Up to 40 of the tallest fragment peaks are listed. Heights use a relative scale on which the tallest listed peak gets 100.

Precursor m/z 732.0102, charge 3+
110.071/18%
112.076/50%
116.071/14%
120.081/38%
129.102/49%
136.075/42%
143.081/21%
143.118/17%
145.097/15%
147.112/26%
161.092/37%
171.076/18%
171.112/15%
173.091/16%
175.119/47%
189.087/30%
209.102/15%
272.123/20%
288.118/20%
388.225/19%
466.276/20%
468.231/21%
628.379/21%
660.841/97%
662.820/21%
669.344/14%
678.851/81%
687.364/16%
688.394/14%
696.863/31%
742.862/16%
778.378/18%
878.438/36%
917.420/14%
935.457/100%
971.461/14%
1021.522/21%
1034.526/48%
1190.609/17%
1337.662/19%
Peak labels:
| m/z | ion |
|---|---|
| 175.119 | y1 +R |
| 466.276 | y3 +KY |
| 878.438 | y7 |
| 935.457 | y8 +G |
| 468.231 | y8^2+ |
| 1034.526 | y9 +V |
| 1190.609 | y10 +K(+27.99) |
| 1337.662 | y11 +F |
| 669.344 | y11^2+ |
| 742.862 | y12^2+ +M(+15.99) |
| 778.378 | y13^2+ +A |
| 917.420 | y15^2+ +DY |
| 189.087 | b2 +TS |
| 660.841 | y11-17^2+ |
| 171.076 | b2-18 |
| 272.123 | b3-18 |
| 161.092 | a2 |
| 145.097 | int TA-28 |
| 173.091 | int TA |
| 288.118 | int TAD |
| 120.081 | F immonium |
| 136.075 | Y immonium |
Matches:
1. TSTADYAM(+15.99)FK(+27.99)VGPEADKYR 90%
Mods: oxidation on M8 and formylation on K10
Molecular formula: C96H144N24O33S
Share of listed intensity explained: 60%
Cleavages seen: 11 of 18
Organism: Homo sapiens
Residues the ladder does not order: T1-S2, T3-A4, D5-Y6, P13-D16, K17-Y18

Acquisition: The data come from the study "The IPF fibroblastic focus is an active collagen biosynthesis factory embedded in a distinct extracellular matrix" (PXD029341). Taxonomy: Homo sapiens. Conditions of this sample: material: lung tissue, laser capture microdissected; clinical group: non-fibrotic control. Protease used: trypsin. The spectra come from Q Exactive HF, and fragmentation was by HCD.